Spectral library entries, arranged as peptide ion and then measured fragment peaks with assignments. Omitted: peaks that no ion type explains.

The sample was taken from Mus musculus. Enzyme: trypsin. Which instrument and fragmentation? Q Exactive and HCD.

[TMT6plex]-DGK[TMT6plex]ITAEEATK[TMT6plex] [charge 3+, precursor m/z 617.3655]
- x=230.1701 y=725 (cleaved tag)
- x=345.1969 y=1000 (b_1)
- x=376.2755 y=262 (y_1)
- x=436.7834 y=55 (b_4++)
- x=477.3232 y=112 (y_2)
- x=548.3604 y=186 (y_3)
- x=587.3470 y=94 (b_7++)
- x=651.8685 y=130 (b_8++)
- x=677.4025 y=105 (y_4)
- x=753.4494 y=353 (y_10++)
- x=806.4444 y=65 (y_5)
- x=877.4822 y=66 (y_6)
How sure: 0.99

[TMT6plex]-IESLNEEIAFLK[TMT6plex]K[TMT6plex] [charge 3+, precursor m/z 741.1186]
- x=102.0555 y=87 (immonium E)
- x=120.0810 y=67 (immonium F)
- x=230.1701 y=1000 (cleaved tag)
- x=244.0927 y=56 (int(NE))
- x=315.2590 y=186 (a_1)
- x=343.2541 y=182 (b_1)
- x=376.2756 y=292 (y_1)
- x=423.8118 y=69 (y_3++)
- x=444.3021 y=46 (a_2)
- x=472.2968 y=269 (b_2)
- x=497.3463 y=109 (y_4++)
- x=532.8655 y=66 (y_5++)
- x=533.3669 y=87 (y_5++ iso1)
- x=559.3286 y=159 (b_3)
- x=589.4069 y=60 (y_6++)
- x=589.9082 y=64 (y_6++ iso1)
- x=672.4131 y=158 (b_4)
- x=733.5332 y=140 (y_2)
- x=786.4548 y=160 (b_5)
- x=846.6186 y=143 (y_3)
- x=915.4997 y=151 (b_6)
- x=993.6860 y=92 (y_4)
- x=1044.5411 y=210 (b_7)
- x=1064.7228 y=121 (y_5)
- x=1157.6250 y=46 (b_8)
- x=1228.6620 y=52 (b_9)
- x=1229.6632 y=56 (b_9 iso1)
How sure: 0.99